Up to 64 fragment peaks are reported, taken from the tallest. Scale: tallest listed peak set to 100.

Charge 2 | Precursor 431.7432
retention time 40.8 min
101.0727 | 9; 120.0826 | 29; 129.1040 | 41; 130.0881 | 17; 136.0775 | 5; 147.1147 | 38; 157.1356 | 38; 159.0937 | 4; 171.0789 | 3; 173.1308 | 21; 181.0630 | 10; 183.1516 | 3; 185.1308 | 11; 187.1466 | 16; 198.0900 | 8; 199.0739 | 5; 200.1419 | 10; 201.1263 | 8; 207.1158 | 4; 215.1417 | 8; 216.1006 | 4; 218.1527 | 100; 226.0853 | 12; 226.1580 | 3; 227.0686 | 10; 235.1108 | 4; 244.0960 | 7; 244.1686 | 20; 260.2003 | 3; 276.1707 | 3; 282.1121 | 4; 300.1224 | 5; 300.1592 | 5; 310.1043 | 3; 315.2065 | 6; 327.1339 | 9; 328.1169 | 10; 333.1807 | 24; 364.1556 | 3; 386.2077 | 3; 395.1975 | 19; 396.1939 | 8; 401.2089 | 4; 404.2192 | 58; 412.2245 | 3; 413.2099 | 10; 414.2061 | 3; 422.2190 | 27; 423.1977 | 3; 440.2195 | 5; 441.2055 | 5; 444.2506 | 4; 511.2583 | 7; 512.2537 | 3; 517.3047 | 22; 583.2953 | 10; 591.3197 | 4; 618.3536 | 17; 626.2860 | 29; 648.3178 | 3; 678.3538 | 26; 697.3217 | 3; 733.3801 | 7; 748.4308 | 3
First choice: ALSFEAPK
How sure: 0.99
Intensity explained: 30%; Bond coverage: 6 of 7; Precursor neutral mass: 861.472 Da; Peptide ends: one end was not made by the enzyme; Residues the ladder does not order: A1-L2
Matched peaks:
101.0727 | 9 (?); 120.0826 | 29 (imm. F); 129.1040 | 41 (y1-H2O); 130.0881 | 17 (y1-NH3); 136.0775 | 5 (?); 147.1147 | 38 (y1); 157.1356 | 38 (a2); 159.0937 | 4 (?); 171.0789 | 3 (?); 173.1308 | 21 (?); 181.0630 | 10 (?); 183.1516 | 3 (?); 185.1308 | 11 (b2); 187.1466 | 16 (?); 198.0900 | 8 (?); 199.0739 | 5 (?); 200.1419 | 10 (?); 201.1263 | 8 (?); 207.1158 | 4 (?); 215.1417 | 8 (?); 216.1006 | 4 (?); 218.1527 | 100 (?); 226.0853 | 12 (?); 226.1580 | 3 (y2-H2O); 227.0686 | 10 (?); 235.1108 | 4 (?); 244.0960 | 7 (?); 244.1686 | 20 (y2); 260.2003 | 3 (?); 276.1707 | 3 (?); 282.1121 | 4 (?); 300.1224 | 5 (?); 300.1592 | 5 (?); 310.1043 | 3 (?); 315.2065 | 6 (y3); 327.1339 | 9 (?); 328.1169 | 10 (?); 333.1807 | 24 (?); 364.1556 | 3 (int. SFE); 386.2077 | 3 (?); 395.1975 | 19 (?); 396.1939 | 8 (?); 401.2089 | 4 (?); 404.2192 | 58 (?); 412.2245 | 3 (?); 413.2099 | 10 (?); 414.2061 | 3 (?); 422.2190 | 27 (?); 423.1977 | 3 (?); 440.2195 | 5 (?); 441.2055 | 5 (?); 444.2506 | 4 (y4); 511.2583 | 7 (?); 512.2537 | 3 (?); 517.3047 | 22 (?); 583.2953 | 10 (?); 591.3197 | 4 (y5); 618.3536 | 17 (?); 626.2860 | 29 (?); 648.3178 | 3 (?); 678.3538 | 26 (y6); 697.3217 | 3 (?); 733.3801 | 7 (?); 748.4308 | 3 (?)

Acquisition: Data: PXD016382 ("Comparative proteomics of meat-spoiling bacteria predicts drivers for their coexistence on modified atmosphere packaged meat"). Sample details: material: bacterial cells; medium: meat simulation medium; time: exponential growth phase. Digested with trypsin. Instrument = Q Exactive HF-X; fragmentation = HCD.